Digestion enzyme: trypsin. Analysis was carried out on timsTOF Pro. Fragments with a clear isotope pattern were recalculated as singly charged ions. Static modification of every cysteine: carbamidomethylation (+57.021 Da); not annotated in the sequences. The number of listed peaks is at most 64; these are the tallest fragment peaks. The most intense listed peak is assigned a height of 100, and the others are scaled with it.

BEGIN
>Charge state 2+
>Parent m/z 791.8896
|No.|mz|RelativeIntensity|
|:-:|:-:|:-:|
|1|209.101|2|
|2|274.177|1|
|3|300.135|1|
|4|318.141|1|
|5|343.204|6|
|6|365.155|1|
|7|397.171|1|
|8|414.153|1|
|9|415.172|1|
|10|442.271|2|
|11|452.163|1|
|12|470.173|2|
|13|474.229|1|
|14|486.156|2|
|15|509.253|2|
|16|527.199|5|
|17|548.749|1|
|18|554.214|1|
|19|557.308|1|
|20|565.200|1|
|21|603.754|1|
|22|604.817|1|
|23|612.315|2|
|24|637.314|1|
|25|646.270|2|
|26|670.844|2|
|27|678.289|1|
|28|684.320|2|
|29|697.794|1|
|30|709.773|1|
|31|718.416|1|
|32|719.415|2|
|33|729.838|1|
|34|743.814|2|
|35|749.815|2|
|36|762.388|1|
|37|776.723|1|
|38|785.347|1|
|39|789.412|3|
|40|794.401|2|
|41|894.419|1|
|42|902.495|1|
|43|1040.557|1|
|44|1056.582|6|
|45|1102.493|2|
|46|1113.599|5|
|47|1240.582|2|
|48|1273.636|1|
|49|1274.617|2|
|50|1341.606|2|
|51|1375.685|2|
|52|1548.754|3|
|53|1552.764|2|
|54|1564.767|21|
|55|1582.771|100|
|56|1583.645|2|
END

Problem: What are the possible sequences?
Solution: HATCGPGPSYLVPAR
Match confidence: firm, 99%
Close rivals: -

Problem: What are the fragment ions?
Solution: 343.204 is y3 | 442.271 is y4 | 718.416 is y6 | 902.495 is y8 | 1056.582 is y10 | 1113.599 is y11 | 557.308 is y11++ | 1273.636 is y12 | 637.314 is y12++ | 209.101 is b2 | 470.173 is b4 | 527.199 is b5 | 1240.582 is b12 | 452.163 is b4-H2O | 1582.771 is prec

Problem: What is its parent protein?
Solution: Ciliary microtubule associated protein 1B (Cimap1b, Q5M8M2), residues 61 to 75.

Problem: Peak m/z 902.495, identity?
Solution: You are looking at y8 at m/z 902.495, which corresponds to the last 8 residues (PSYLVPAR), charge 1+.